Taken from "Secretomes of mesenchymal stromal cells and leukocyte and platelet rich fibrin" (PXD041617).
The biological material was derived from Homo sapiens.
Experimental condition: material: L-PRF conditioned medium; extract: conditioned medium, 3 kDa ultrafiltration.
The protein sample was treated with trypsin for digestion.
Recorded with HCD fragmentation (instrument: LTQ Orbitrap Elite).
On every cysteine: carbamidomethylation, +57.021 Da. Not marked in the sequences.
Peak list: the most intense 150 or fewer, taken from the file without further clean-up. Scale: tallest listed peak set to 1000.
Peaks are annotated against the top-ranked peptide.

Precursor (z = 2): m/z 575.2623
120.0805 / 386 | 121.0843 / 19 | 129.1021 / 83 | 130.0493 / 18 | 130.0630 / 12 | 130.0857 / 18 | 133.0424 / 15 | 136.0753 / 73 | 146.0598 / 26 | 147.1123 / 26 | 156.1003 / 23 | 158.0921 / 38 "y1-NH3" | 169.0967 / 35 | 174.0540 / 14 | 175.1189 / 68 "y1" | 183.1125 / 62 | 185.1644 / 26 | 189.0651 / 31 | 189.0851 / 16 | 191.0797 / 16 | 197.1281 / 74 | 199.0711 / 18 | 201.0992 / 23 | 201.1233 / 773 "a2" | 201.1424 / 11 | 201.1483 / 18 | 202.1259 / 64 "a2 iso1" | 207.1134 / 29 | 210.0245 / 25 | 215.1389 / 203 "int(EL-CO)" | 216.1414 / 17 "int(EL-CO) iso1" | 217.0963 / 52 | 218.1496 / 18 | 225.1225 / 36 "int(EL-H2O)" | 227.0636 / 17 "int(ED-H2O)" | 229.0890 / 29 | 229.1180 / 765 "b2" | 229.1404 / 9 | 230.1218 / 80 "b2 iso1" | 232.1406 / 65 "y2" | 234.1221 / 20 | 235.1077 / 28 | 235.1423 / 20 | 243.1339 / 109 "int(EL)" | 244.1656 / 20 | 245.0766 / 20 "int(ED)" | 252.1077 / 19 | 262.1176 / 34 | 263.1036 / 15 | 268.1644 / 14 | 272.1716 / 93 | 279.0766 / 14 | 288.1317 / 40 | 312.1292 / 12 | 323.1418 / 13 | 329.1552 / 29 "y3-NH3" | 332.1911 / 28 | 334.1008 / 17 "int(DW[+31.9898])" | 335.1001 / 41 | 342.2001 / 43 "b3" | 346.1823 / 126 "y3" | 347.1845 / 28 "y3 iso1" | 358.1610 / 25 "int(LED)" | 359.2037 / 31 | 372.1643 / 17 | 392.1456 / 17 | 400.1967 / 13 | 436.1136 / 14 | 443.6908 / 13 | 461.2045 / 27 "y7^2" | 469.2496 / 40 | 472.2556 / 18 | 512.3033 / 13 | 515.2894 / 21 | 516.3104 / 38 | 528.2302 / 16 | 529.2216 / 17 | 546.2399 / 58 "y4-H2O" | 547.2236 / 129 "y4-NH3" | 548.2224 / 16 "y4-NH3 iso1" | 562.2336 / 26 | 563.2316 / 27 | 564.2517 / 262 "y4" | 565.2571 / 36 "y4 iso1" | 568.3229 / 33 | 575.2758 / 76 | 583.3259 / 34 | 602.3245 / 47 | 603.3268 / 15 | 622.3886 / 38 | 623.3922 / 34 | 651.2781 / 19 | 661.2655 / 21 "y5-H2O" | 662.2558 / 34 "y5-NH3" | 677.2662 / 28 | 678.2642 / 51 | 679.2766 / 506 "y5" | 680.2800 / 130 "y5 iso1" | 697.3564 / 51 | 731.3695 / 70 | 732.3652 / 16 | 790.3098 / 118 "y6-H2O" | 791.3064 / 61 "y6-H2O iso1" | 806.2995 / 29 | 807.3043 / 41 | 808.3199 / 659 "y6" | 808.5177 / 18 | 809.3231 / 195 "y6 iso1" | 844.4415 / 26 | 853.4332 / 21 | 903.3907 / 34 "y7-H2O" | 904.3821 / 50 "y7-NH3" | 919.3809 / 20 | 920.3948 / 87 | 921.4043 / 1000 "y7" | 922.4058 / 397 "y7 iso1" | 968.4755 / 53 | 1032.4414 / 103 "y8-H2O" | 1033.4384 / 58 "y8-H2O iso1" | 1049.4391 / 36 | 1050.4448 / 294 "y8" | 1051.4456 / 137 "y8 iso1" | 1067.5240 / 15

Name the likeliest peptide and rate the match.
1. VELEDW[+31.9898]NGR (fairly confident)